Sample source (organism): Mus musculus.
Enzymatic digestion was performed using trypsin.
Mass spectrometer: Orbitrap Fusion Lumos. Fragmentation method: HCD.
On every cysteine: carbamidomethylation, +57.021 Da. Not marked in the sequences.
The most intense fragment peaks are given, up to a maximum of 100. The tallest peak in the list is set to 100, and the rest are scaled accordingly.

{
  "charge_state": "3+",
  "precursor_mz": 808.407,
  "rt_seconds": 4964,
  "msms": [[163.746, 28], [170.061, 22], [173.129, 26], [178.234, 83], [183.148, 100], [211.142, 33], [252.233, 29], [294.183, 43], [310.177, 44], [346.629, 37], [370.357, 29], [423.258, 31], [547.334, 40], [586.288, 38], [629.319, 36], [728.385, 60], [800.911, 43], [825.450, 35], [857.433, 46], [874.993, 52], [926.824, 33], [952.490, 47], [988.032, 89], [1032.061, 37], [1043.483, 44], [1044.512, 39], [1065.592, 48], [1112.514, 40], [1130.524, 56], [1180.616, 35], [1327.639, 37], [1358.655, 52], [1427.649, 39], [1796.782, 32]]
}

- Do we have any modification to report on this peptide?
  None.

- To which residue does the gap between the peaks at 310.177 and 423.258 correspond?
  Observed 113.081, residue mass 113.084, matched to leucine or isoleucine (L/I).

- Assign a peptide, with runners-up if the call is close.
  ITREEVEGESLDLCLQQLYK
Chance of being right: 99%
Runners-up: none in contention

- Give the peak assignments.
  y2 (310.177), y3 (423.258), b5 (629.319), b6 (728.385), b7 (857.433), y7 (952.490), b9 (1043.483), y8 (1065.592), b10-H2O (1112.514), b10 (1130.524), y9 (1180.616), b12 (1358.655)

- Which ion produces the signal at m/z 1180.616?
  What appears at m/z 1180.616 is y9, namely the last 9 residues (DLCLQQLYK), charge 1+.